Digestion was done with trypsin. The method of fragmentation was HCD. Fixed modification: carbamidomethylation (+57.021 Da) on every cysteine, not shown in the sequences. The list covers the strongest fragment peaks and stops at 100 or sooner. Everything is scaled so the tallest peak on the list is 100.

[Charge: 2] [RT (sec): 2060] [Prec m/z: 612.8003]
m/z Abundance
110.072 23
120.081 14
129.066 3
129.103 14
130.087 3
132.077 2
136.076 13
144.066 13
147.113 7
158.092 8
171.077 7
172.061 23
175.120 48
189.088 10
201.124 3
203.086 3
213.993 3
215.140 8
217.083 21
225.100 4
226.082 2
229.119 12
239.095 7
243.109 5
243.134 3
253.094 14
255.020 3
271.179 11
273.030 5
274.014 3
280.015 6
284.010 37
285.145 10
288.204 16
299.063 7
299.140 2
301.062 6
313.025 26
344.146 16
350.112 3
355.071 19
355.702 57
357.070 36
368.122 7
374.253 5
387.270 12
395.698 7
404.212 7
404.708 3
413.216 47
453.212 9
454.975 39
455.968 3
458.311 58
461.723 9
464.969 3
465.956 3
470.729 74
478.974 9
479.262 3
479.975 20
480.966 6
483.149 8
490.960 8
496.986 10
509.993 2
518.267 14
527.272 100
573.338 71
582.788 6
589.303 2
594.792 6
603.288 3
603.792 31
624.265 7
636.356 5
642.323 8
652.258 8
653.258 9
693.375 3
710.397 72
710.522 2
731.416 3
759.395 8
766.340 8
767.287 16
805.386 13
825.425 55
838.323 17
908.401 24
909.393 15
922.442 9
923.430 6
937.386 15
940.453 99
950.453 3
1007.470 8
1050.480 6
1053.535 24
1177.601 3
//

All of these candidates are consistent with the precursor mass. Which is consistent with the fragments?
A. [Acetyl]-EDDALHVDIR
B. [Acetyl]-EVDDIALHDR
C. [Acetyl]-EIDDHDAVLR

C, peptide [Acetyl]-EIDDHDAVLR. The number of matched b and y ions is 7 for A, 5 for B and 20 for C.

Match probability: 99%
Marked peaks: imm(H) (110.072) | a1 (144.066) | y1-NH3 (158.092) | b1 (172.061) | y1 (175.120) | int ID-CO (201.124) | int DH-CO (225.100) | int ID (229.119) | int DH (253.094) | y2-NH3 (271.179) | b2 (285.145) | y2 (288.204) | int IDD (344.146) | y6++ (355.702) | int DDH (368.122) | y3 (387.270) | y7-H2O++ (404.212) | y7++ (413.216) | y4 (458.311) | y8-H2O++ (461.723) | y8++ (470.729) | int DDHD (483.149) | y9-H2O++ (518.267) | y9++ (527.272) | y5 (573.338) | precursor-H2O++ (603.792) | a5 (624.265) | b5 (652.258) | y6-NH3 (693.375) | y6 (710.397) | b6 (767.287) | y7 (825.425) | b7 (838.323) | a8 (909.393) | y8-H2O (922.442) | y8-NH3 (923.430) | b8 (937.386) | y8 (940.453) | b9 (1050.480) | y9 (1053.535)